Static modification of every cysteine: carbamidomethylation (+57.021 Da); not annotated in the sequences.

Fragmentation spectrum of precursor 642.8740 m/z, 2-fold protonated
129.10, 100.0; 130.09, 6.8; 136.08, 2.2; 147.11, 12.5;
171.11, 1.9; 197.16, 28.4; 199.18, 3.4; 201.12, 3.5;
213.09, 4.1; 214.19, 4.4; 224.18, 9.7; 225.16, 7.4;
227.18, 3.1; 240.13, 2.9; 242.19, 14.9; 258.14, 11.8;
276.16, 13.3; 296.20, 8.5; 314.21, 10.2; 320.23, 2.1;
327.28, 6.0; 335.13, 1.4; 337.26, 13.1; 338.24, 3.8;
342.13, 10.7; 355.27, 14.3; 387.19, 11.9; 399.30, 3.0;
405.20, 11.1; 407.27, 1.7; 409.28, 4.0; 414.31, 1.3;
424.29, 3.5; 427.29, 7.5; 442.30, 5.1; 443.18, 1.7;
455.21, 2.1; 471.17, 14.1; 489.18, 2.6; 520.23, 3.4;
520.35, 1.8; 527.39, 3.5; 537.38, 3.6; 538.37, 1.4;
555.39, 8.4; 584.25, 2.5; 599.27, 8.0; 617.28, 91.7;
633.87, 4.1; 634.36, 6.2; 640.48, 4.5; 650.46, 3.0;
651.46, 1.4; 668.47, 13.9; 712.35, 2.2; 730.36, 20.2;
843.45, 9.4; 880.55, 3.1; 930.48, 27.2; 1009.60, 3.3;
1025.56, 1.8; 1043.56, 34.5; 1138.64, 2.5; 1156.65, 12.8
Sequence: KLLSLLPDEEK
Probability correct: 99%
Modifications: none | Formula: C58H101N13O19 | Calculated mass: 1283.7337 Da | Error: -0.2 ppm | Matched intensity: 91% | Bond coverage: 10 of 10 | Order taken from the database: none
Peak annotations: 129.10: y1-H2O, 617.28: y5, 1043.56: y9, 930.48: y8, 730.36: y6, 242.19: b2, 355.27: b3, 471.17: int PDEE, 668.47: b6, 276.16: y2, 337.26: b3-H2O, 1156.65: y10, 147.11: y1, 387.19: y3-H2O, 258.14: y2-H2O, 405.20: y3, 342.13: int PDE, 314.21: int LLS, 224.18: b2-H2O, 843.45: y7, 296.20: int LLS-H2O, 555.39: b5, 599.27: y5-H2O, 427.29: int LLSL, 225.16: b2-NH3, 130.09: y1-NH3, 634.36: p-NH3^2, 327.28: a3, 442.30: b4, 640.48: a6, 214.19: a2, 633.87: p-H2O^2, 213.09: int PD, 338.24: b3-NH3, 537.38: b5-H2O, 201.12: int LS, 527.39: a5, 424.29: b4-H2O, 520.23: y4, 199.18: int LL-CO, 1009.60: b9, 880.55: b8, 227.18: int LL, 650.46: b6-H2O, 1138.64: b10, 712.35: y6-H2O, 455.21: int LPDE, 1025.56: y9-H2O, 414.31: a4

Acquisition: The sample: run type: standard. Which fragmentation method? HCD. No biological sample was used; the peptides were synthesised.